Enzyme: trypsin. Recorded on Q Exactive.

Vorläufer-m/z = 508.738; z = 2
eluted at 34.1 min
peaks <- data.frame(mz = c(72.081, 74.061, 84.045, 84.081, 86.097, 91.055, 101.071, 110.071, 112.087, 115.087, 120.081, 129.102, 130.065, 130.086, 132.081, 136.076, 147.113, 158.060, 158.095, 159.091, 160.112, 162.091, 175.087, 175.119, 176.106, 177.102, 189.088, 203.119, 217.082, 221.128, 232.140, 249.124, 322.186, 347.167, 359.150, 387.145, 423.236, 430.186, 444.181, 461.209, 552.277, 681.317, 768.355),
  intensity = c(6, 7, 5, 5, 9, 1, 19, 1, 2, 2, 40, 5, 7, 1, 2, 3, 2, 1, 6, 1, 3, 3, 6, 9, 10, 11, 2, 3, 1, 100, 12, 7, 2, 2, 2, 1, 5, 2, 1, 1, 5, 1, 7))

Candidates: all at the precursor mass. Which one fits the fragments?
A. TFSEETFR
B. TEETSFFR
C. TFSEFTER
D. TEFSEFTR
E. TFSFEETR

Option A. Count of matched b and y ions: 7 for A, 2 for B, 5 for C, 3 for D and 4 for E.

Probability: 0.99
Peak assignments:
a2: 221.128
immonium F: 120.081
y1: 175.119
b2: 249.124
a1: 74.061
y6: 768.355
y1-NH3: 158.095
immonium E-H2O: 84.045
y4: 552.277
y3: 423.236
immonium R-NH3: 112.087
y2: 322.186
internal-SE-CO: 189.088
y5: 681.317
internal-SE: 217.082